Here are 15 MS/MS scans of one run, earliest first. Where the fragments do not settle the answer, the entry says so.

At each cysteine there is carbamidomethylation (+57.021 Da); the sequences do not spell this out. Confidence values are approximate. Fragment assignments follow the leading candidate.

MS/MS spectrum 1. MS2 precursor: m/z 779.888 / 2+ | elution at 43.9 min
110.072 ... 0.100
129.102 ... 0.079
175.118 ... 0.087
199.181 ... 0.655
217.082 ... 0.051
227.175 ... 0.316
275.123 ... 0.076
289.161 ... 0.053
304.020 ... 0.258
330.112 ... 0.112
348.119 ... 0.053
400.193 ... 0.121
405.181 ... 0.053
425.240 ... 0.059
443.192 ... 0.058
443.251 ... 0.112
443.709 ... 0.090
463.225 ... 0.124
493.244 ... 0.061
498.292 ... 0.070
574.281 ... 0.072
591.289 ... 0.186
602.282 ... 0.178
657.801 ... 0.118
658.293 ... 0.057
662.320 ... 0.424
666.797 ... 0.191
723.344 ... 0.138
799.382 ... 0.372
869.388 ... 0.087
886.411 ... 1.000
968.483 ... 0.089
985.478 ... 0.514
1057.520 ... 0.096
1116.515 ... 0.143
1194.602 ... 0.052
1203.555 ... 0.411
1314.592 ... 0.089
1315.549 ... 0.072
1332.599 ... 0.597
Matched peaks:
| m/z | ion |
|---|---|
| 175.118 | y1+ |
| 289.161 | y2+ |
| 463.225 | y4+ |
| 591.289 | y5+ |
| 662.320 | y6+ |
| 799.382 | y7+ |
| 400.193 | y7++ |
| 886.411 | y8+ |
| 443.709 | y8++ |
| 985.478 | y9+ |
| 493.244 | y9++ |
| 1116.515 | y10+ |
| 1203.555 | y11+ |
| 602.282 | y11++ |
| 1332.599 | y12+ |
| 666.797 | y12++ |
| 723.344 | y13++ |
| 227.175 | b2+ |
| 443.251 | b4+ |
| 574.281 | b5+ |
| 968.483 | b9+ |
| 869.388 | y8-NH3+ |
| 1314.592 | y12-H2O+ |
| 1315.549 | y12-NH3+ |
| 657.801 | y12-H2O++ |
| 658.293 | y12-NH3++ |
| 425.240 | b4-H2O+ |
| 199.181 | a2+ |
| 217.082 | internal-ES |
| 330.112 | internal-ESM-H2O |
| 348.119 | internal-ESM |
| 405.181 | internal-SMVS |
| 110.072 | immonium H |
Possible identities:
1. IIESMVSHAQSSNR: 99%
Calculated mass: 1557.7569 Da

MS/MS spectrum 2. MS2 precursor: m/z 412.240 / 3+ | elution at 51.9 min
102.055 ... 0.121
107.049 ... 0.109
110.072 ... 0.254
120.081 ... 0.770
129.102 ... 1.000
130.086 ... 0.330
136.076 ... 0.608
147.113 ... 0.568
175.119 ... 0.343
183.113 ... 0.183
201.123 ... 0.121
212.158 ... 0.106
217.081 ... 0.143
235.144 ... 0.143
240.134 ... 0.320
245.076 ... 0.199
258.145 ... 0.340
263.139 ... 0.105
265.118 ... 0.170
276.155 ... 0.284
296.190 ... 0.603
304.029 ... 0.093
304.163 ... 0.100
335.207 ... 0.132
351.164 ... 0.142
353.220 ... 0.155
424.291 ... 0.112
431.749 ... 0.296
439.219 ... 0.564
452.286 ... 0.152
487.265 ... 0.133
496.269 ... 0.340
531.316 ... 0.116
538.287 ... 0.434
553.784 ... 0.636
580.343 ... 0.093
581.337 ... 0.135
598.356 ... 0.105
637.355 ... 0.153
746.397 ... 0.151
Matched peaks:
| m/z | ion |
|---|---|
| 147.113 | y1+ |
| 276.155 | y2+ |
| 439.219 | y3+ |
| 538.287 | y4+ |
| 637.355 | y5+ |
| 598.356 | b5+ |
| 129.102 | y1-H2O+ |
| 130.086 | y1-NH3+ |
| 258.145 | y2-H2O+ |
| 240.134 | b2-NH3+ |
| 120.081 | b2-H2O++ |
| 353.220 | b3-NH3+ |
| 452.286 | b4-NH3+ |
| 580.343 | b5-H2O+ |
| 235.144 | internal-VY-CO |
| 263.139 | internal-VY |
| 102.055 | immonium E |
| 136.076 | immonium Y |
Possible identities:
1. QKLVEVVYEK: 99%
Calculated mass: 1233.6969 Da

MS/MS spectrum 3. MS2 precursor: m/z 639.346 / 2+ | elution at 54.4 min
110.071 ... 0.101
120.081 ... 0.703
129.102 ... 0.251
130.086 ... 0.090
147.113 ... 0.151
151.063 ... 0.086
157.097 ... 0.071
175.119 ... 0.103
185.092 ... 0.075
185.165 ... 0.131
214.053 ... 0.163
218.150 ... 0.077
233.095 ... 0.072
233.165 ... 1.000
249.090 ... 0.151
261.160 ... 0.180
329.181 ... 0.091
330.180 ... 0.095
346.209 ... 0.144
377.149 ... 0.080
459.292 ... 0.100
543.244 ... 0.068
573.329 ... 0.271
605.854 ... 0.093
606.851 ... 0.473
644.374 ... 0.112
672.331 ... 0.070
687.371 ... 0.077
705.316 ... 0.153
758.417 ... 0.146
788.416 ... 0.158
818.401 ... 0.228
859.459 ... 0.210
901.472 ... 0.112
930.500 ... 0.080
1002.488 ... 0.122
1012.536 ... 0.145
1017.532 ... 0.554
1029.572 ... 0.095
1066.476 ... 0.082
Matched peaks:
| m/z | ion |
|---|---|
| 147.113 | y1+ |
| 218.150 | y2+ |
| 346.209 | y3+ |
| 459.292 | y4+ |
| 644.374 | y6+ |
| 758.417 | y7+ |
| 859.459 | y8+ |
| 930.500 | y9+ |
| 1017.532 | y10+ |
| 261.160 | b2+ |
| 129.102 | y1-H2O+ |
| 130.086 | y1-NH3+ |
| 329.181 | y3-NH3+ |
| 330.180 | b3-H2O+ |
| 233.165 | a2+ |
| 120.081 | immonium F |
Possible identities:
1. FISATNANIQAK: 99%
Calculated mass: 1276.6776 Da

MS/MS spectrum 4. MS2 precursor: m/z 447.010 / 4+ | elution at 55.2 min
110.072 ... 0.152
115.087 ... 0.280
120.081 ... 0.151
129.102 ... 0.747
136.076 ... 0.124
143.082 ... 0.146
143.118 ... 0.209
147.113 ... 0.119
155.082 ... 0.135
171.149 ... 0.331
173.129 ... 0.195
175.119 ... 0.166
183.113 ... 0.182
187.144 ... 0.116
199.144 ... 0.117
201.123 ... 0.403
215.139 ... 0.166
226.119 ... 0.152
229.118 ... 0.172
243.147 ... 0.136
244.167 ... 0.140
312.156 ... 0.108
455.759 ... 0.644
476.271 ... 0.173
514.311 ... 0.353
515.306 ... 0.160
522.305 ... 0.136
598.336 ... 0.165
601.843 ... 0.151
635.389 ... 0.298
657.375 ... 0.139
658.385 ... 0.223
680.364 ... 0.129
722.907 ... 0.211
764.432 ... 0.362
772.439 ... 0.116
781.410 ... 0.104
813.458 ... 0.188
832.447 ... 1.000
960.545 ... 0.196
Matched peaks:
| m/z | ion |
|---|---|
| 175.119 | y1+ |
| 598.336 | y4+ |
| 832.447 | y6+ |
| 960.545 | y7+ |
| 601.843 | y9++ |
| 658.385 | y10++ |
| 722.907 | y11++ |
| 772.439 | y12++ |
| 143.082 | b2+ |
| 813.458 | y13-NH3++ |
| 680.364 | b7-NH3+ |
| 115.087 | a2+ |
| 110.072 | immonium H |
| 120.081 | immonium F |
| 136.076 | immonium Y |
Possible identities:
1. AAVVEINKKPHYIFR: 99%
Calculated mass: 1784.0097 Da

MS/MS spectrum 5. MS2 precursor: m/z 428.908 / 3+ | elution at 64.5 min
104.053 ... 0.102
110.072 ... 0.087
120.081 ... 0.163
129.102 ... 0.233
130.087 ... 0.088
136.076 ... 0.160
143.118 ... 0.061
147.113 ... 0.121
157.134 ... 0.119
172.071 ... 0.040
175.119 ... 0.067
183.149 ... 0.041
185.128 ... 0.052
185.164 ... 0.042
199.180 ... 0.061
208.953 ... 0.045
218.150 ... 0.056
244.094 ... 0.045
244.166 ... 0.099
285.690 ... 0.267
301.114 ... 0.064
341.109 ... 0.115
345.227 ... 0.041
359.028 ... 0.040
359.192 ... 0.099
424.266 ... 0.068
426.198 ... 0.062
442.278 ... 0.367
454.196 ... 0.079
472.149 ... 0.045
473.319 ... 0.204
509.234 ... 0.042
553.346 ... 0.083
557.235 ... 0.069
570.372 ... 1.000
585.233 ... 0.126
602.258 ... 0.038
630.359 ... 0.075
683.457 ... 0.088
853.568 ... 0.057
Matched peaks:
| m/z | ion |
|---|---|
| 147.113 | y1+ |
| 473.319 | y4+ |
| 570.372 | y5+ |
| 285.690 | y5++ |
| 683.457 | y6+ |
| 853.568 | y8+ |
| 602.258 | b6+ |
| 129.102 | y1-H2O+ |
| 130.087 | y1-NH3+ |
| 553.346 | y5-NH3+ |
| 472.149 | b5-NH3+ |
| 585.233 | b6-NH3+ |
| 172.071 | internal-GN |
| 244.094 | internal-NE |
| 301.114 | internal-GNE |
| 424.266 | internal-PGLR |
| 104.053 | immonium M |
Possible identities:
1. MGNEGLIPGLRK: 90%
Calculated mass: 1283.7020 Da

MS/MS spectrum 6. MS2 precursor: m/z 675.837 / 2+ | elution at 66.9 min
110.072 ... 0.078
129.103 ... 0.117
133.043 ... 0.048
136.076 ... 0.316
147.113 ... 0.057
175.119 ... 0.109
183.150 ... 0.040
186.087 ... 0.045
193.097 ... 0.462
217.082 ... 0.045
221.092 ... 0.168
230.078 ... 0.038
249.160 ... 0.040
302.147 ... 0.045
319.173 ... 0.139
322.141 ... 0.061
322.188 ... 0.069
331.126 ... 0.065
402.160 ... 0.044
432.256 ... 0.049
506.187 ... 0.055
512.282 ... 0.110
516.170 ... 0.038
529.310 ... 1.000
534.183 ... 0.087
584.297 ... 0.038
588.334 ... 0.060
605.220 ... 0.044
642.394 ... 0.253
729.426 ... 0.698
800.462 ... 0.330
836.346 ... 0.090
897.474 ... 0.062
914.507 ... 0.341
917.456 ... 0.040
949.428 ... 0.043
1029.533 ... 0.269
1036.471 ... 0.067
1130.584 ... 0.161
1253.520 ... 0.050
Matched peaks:
| m/z | ion |
|---|---|
| 175.119 | y1+ |
| 319.173 | y3+ |
| 432.256 | y4+ |
| 529.310 | y5+ |
| 642.394 | y6+ |
| 729.426 | y7+ |
| 800.462 | y8+ |
| 914.507 | y9+ |
| 1029.533 | y10+ |
| 1130.584 | y11+ |
| 221.092 | b2+ |
| 322.141 | b3+ |
| 302.147 | y3-NH3+ |
| 512.282 | y5-NH3+ |
| 897.474 | y9-NH3+ |
| 534.183 | b5-NH3+ |
| 605.220 | b6-NH3+ |
| 193.097 | a2+ |
| 186.087 | internal-NA |
| 217.082 | internal-TD |
| 230.078 | internal-DN |
| 331.126 | internal-TDN |
| 402.160 | internal-TDNA |
| 136.076 | immonium Y |
Possible identities:
1. GYTDNASLPIGSR: 99%
Calculated mass: 1349.6575 Da

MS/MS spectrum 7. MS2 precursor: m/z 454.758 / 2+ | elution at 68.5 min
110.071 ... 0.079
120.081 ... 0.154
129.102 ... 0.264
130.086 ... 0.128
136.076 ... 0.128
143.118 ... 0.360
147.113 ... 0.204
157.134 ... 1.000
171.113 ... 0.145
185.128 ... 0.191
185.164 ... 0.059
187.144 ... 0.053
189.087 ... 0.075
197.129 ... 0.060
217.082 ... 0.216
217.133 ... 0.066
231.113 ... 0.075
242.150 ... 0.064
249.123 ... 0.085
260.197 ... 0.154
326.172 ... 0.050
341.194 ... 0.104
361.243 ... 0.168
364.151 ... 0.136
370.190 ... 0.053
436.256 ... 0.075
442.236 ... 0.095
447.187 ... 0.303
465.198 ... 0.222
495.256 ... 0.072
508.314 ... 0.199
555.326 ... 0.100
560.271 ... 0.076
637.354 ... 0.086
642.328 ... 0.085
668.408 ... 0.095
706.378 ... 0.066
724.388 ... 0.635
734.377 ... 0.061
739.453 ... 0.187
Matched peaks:
| m/z | ion |
|---|---|
| 147.113 | y1+ |
| 260.197 | y2+ |
| 361.243 | y3+ |
| 508.314 | y4+ |
| 637.354 | y5+ |
| 724.388 | y6+ |
| 185.128 | b2+ |
| 129.102 | y1-H2O+ |
| 130.086 | y1-NH3+ |
| 706.378 | y6-H2O+ |
| 157.134 | a2+ |
| 189.087 | internal-SE-CO |
| 217.082 | internal-SE |
| 231.113 | internal-FT-H2O |
| 249.123 | internal-FT |
| 364.151 | internal-SEF |
| 465.198 | internal-SEFT |
| 120.081 | immonium F |
Possible identities:
1. ALSEFTIK: 99%
Calculated mass: 907.5015 Da

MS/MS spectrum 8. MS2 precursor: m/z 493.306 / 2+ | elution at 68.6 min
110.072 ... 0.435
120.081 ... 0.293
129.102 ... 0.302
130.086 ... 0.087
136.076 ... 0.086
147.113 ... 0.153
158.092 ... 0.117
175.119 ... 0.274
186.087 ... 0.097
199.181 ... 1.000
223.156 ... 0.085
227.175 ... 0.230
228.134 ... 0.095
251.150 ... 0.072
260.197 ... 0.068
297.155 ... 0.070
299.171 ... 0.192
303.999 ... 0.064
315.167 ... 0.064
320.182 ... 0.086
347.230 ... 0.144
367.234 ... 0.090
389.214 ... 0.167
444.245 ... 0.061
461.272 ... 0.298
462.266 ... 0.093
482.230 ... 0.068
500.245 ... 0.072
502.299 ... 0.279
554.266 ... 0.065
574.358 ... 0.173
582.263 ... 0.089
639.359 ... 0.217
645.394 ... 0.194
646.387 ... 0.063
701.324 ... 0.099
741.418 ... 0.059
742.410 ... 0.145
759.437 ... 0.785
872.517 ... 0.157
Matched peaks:
| m/z | ion |
|---|---|
| 147.113 | y1+ |
| 260.197 | y2+ |
| 347.230 | y3+ |
| 461.272 | y4+ |
| 574.358 | y5+ |
| 645.394 | y6+ |
| 759.437 | y7+ |
| 872.517 | y8+ |
| 227.175 | b2+ |
| 129.102 | y1-H2O+ |
| 130.086 | y1-NH3+ |
| 444.245 | y4-NH3+ |
| 741.418 | y7-H2O+ |
| 742.410 | y7-NH3+ |
| 199.181 | a2+ |
| 158.092 | internal-NA-CO |
| 186.087 | internal-NA |
| 228.134 | internal-LN |
| 297.155 | internal-INS-H2O |
| 299.171 | internal-LNA |
| 315.167 | internal-INS |
Possible identities:
1. LLNAINSIK: 99%
Calculated mass: 984.5968 Da

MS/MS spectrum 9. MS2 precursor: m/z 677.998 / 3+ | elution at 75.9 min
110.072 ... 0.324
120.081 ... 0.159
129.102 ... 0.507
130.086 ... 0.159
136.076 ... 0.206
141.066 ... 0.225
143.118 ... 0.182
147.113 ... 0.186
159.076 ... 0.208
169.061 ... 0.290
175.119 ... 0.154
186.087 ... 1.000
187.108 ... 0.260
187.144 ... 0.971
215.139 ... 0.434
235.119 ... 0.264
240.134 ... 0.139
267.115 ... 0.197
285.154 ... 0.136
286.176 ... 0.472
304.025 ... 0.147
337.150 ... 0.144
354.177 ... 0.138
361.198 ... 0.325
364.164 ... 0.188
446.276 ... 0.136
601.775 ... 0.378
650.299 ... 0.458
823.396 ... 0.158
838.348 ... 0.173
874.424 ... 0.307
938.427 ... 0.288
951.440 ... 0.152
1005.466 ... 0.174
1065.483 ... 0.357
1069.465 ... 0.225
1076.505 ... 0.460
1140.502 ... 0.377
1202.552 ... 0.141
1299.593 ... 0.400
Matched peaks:
| m/z | ion |
|---|---|
| 147.113 | y1+ |
| 364.164 | y3+ |
| 838.348 | y7+ |
| 951.440 | y8+ |
| 1065.483 | y9+ |
| 1202.552 | y10+ |
| 601.775 | y10++ |
| 1299.593 | y11+ |
| 650.299 | y11++ |
| 874.424 | y15++ |
| 186.087 | b2+ |
| 285.154 | b3+ |
| 129.102 | y1-H2O+ |
| 130.086 | y1-NH3+ |
| 187.108 | y2-NH3+ |
| 169.061 | b2-NH3+ |
| 354.177 | b4-H2O+ |
| 235.119 | internal-PH |
| 110.072 | immonium H |
| 136.076 | immonium Y |
Possible identities:
1. ANVSVVYPHNLSNLCCGK: 99%
Calculated mass: 2030.9666 Da
Probably co-isolated: TIAMDM[Oxidation]TEGLTR (2+), giving y1+ 175.119, b2+ 215.139, b3+ 286.176, y4+ 446.276, y7+ 823.396, y8+ 938.427, y9+ 1069.465, y10+ 1140.502

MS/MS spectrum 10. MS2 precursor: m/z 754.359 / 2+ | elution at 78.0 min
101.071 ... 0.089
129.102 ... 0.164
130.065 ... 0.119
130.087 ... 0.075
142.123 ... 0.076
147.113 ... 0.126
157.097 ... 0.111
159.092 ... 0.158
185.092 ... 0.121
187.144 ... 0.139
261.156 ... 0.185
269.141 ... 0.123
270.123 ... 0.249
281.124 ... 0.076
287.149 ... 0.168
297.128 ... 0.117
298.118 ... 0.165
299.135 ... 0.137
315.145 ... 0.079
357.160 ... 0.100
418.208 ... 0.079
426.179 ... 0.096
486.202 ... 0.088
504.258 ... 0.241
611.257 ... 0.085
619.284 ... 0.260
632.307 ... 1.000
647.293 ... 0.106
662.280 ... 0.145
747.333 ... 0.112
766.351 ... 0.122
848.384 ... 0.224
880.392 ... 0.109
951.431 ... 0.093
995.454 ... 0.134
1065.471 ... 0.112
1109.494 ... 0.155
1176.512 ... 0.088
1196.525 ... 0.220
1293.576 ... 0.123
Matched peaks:
| m/z | ion |
|---|---|
| 147.113 | y1+ |
| 632.307 | y5+ |
| 747.333 | y6+ |
| 848.384 | y7+ |
| 995.454 | y8+ |
| 1109.494 | y9+ |
| 1196.525 | y10+ |
| 1293.576 | y11+ |
| 647.293 | y11++ |
| 129.102 | y1-H2O+ |
| 130.087 | y1-NH3+ |
| 187.144 | a2+ |
| 281.124 | internal-PSN-H2O |
| 299.135 | internal-PSN |
| 357.160 | internal-PMQ |
| 486.202 | internal-PMQE |
| 662.280 | internal-PSNFTD |
| 101.071 | immonium Q |
Possible identities:
1. LTPSNFTDPMQEK: 99%
Calculated mass: 1506.7024 Da

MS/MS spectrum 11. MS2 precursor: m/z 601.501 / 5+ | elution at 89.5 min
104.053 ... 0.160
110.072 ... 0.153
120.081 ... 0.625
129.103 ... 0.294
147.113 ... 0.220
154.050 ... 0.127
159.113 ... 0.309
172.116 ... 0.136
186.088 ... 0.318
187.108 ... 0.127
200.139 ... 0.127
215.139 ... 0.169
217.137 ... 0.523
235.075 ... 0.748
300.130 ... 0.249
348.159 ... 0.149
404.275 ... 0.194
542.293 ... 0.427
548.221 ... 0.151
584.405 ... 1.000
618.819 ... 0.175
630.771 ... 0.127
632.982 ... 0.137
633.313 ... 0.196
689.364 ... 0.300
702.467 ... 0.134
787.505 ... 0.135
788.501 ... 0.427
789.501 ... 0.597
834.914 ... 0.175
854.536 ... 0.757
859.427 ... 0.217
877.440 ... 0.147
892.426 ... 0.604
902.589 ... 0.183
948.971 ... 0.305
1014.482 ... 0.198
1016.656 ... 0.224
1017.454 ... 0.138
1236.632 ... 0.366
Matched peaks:
| m/z | ion |
|---|---|
| 147.113 | y1+ |
| 1236.632 | y10+ |
| 618.819 | y10++ |
| 834.914 | y14++ |
| 892.426 | y15++ |
| 948.971 | y16++ |
| 632.982 | y16+++ |
| 1014.482 | y17++ |
| 200.139 | b2+ |
| 542.293 | b6+ |
| 689.364 | b7+ |
| 877.440 | b9+ |
| 129.103 | y1-H2O+ |
| 859.427 | b9-H2O+ |
| 104.053 | immonium M |
| 110.072 | immonium H |
| 120.081 | immonium F |
| 633.313 | y16+++ isotope |
Possible identities:
1. KAVDAGFTSVMIDASHHPFKENLEMTK: 90%
Calculated mass: 3002.4630 Da

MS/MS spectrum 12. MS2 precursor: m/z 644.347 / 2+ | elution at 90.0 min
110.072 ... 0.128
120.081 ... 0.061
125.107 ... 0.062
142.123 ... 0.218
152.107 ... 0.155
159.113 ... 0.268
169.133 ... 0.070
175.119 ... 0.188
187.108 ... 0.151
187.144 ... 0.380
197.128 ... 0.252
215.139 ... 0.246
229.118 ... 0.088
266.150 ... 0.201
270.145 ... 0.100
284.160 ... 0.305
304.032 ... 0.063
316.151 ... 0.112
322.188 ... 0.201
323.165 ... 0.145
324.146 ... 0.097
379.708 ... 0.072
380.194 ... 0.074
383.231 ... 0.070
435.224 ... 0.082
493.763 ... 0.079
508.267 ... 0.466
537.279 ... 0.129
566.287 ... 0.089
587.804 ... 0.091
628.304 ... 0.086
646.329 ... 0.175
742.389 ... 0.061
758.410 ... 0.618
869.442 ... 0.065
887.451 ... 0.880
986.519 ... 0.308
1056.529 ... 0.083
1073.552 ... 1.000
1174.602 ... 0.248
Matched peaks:
| m/z | ion |
|---|---|
| 175.119 | y1+ |
| 322.188 | y2+ |
| 508.267 | y3+ |
| 758.410 | y5+ |
| 379.708 | y5++ |
| 887.451 | y6+ |
| 986.519 | y7+ |
| 493.763 | y7++ |
| 1073.552 | y8+ |
| 537.279 | y8++ |
| 1174.602 | y9+ |
| 587.804 | y9++ |
| 215.139 | b2+ |
| 628.304 | y4-NH3+ |
| 869.442 | y6-H2O+ |
| 435.224 | y6-H2O++ |
| 1056.529 | y8-NH3+ |
| 197.128 | b2-H2O+ |
| 284.160 | b3-H2O+ |
| 383.231 | b4-H2O+ |
| 187.144 | a2+ |
| 159.113 | internal-SV-CO |
| 187.108 | internal-SV |
| 229.118 | internal-VE |
| 316.151 | internal-SVE |
| 324.146 | internal-HW |
| 380.194 | internal-EIH |
| 110.072 | immonium H |
| 120.081 | immonium F |
Possible identities:
1. LTSVEIHWFR: 99%
Calculated mass: 1286.6772 Da

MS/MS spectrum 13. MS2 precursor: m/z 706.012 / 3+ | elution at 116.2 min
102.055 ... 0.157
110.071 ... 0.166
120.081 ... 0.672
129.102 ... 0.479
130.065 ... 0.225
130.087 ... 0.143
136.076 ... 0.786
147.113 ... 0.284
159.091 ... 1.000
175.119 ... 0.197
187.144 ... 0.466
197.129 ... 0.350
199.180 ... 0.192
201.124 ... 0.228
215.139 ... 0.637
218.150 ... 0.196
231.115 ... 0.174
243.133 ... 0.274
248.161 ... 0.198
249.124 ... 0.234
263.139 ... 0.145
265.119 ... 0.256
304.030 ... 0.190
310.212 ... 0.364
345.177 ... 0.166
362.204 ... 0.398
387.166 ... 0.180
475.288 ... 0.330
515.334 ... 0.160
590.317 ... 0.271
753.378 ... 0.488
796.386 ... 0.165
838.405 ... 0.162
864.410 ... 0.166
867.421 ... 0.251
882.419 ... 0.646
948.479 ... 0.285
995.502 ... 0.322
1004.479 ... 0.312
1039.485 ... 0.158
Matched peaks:
| m/z | ion |
|---|---|
| 147.113 | y1+ |
| 248.161 | y2+ |
| 362.204 | y3+ |
| 475.288 | y4+ |
| 590.317 | y5+ |
| 753.378 | y6+ |
| 882.419 | y7+ |
| 995.502 | y8+ |
| 129.102 | y1-H2O+ |
| 130.087 | y1-NH3+ |
| 345.177 | y3-NH3+ |
| 864.410 | y7-H2O+ |
| 387.166 | b3-H2O+ |
| 102.055 | a1+ |
| 249.124 | a2+ |
| 187.144 | internal-TI-CO |
| 197.129 | internal-TI-H2O |
| 215.139 | internal-TI |
| 243.133 | internal-LE |
| 120.081 | immonium F |
| 136.076 | immonium Y |
| 159.091 | immonium W |
Possible identities:
1. EFQGTGTITWLEYDINTK: 90%
Calculated mass: 2115.0161 Da

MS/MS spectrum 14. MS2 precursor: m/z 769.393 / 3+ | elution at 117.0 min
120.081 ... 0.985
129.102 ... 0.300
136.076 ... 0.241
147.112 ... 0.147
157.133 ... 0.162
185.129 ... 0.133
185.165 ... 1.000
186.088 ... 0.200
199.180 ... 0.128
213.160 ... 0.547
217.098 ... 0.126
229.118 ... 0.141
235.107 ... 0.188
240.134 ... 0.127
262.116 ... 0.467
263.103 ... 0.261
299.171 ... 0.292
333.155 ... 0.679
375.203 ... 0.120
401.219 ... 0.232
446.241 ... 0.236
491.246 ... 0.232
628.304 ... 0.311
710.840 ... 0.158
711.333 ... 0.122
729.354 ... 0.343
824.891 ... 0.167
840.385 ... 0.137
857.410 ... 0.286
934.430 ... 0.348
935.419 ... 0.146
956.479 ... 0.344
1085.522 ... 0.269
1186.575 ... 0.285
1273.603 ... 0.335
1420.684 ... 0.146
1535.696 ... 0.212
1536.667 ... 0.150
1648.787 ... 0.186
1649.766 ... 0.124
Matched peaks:
| m/z | ion |
|---|---|
| 147.112 | y1+ |
| 491.246 | y4+ |
| 628.304 | y5+ |
| 729.354 | y6+ |
| 857.410 | y7+ |
| 956.479 | y8+ |
| 1085.522 | y9+ |
| 1186.575 | y10+ |
| 1273.603 | y11+ |
| 1420.684 | y12+ |
| 710.840 | y12++ |
| 1535.696 | y13+ |
| 1648.787 | y14+ |
| 824.891 | y14++ |
| 213.160 | b2+ |
| 129.102 | y1-H2O+ |
| 840.385 | y7-NH3+ |
| 185.165 | a2+ |
| 157.133 | internal-AI-CO |
| 185.129 | internal-AI |
| 186.088 | internal-NA |
| 217.098 | internal-FS-H2O |
| 229.118 | internal-LD |
| 235.107 | internal-FS |
| 262.116 | internal-FN |
| 263.103 | internal-DF |
| 299.171 | internal-NAI |
| 333.155 | internal-FNA |
| 375.203 | internal-LFN |
| 446.241 | internal-LFNA |
| 120.081 | immonium F |
Possible identities:
1. VLFNAILDFSTEVQTHTQDK: 99%
Calculated mass: 2305.1590 Da

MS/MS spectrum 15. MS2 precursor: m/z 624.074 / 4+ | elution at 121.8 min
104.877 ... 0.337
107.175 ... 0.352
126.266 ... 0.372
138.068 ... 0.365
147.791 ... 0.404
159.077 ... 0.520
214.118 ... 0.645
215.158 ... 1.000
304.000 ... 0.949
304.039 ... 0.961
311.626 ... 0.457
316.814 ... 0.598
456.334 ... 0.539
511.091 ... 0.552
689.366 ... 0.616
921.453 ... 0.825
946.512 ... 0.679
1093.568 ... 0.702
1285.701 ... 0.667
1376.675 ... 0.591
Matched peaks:
| m/z | ion |
|---|---|
| 946.512 | y9+ |
| 1093.568 | y10+ |
| 159.077 | b2+ |
Possible identities:
1. ASELSAALSAAIDAEFGSLDGLKEK: 60%

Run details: In terms of species, the sample is from Helicobacter cinaedi CCUG 18818 = ATCC BAA-847. Proteome of Helicobacter cinaedi strain BAA-847 was profiled under standard culture conditions and after 24 h infection of M1-type macrophages derived from donor blood, to find proteins linked to pathogenicity and foam cell formation. Recorded for this sample: strain: ATCC BAA-847. The proteins had been digested by trypsin. The instrument in this experiment was Q Exactive HF.